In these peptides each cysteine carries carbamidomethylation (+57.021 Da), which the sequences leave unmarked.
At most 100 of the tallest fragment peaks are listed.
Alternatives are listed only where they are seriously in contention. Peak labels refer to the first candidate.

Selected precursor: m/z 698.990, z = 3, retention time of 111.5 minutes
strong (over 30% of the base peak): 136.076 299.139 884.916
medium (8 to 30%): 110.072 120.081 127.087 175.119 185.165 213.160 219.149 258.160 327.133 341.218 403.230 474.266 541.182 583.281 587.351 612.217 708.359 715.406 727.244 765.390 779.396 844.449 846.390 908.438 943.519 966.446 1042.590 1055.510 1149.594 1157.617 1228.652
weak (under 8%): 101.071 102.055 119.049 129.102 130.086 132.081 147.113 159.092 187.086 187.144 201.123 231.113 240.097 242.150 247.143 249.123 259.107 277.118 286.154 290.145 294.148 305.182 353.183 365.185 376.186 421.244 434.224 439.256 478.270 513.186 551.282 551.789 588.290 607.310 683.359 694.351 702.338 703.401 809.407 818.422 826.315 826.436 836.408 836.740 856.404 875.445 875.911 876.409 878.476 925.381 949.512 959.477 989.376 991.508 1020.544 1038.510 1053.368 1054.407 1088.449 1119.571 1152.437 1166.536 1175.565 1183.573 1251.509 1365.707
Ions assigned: 175.119 -> y1 +R; 290.145 -> y2 +D; 403.230 -> y3 +I; 474.266 -> y4 +A; 587.351 -> y5 +L; 715.406 -> y6 +Q; 844.449 -> y7 +E; 1228.652 -> y11; 1365.707 -> y12 +H; 683.359 -> y12++; 856.404 -> y15++ +GCE; 884.916 -> y16++ +G; 966.446 -> y17++ +Y; 327.133 -> b2 +YY; 1251.509 -> b11; 826.436 -> y7-H2O; 875.911 -> y16-H2O++; 876.409 -> y16-NH3++; 299.139 -> a2; 242.150 -> int. QL; 101.071 -> imm. Q; 102.055 -> imm. E; 110.072 -> imm. H; 136.076 -> imm. Y
Top hit: YYGGCEHVDVAEQLAIDR (confidence 0.85); else YYGGCEHVDAVEQLAIDR (confidence 0.10)
Calculated monoisotopic mass: 2093.9477 Da | Share of listed intensity explained: 45% | Bonds covered: 12 of 17 | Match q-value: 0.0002 | Precursor neutral mass: 2093.948 Da | Stretches of unproven order: G4-E6, V8-A11
Looks chimeric with: FVEAAIAYEVQR [z=2] - 247.143 -> b2; 376.186 -> b3; 694.351 -> y5; 765.390 -> y6; 878.476 -> y7; 949.512 -> y8; 1020.544 -> y9; 1149.594 -> y10

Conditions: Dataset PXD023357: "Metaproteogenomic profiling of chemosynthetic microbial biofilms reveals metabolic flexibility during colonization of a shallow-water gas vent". Sample details: organism: microbial mat metagenome (Epsilon- and Gammaproteobacteria); material: filamentous microbial biofilm; setting: shallow-water marine gas vent, about 3 m depth; extract: total protein, Laemmli buffer and urea, in-gel trypsin digest; method: label-free nanoLC-MS/MS, C18, Q Exactive HF, data-dependent acquisition. Protease: trypsin.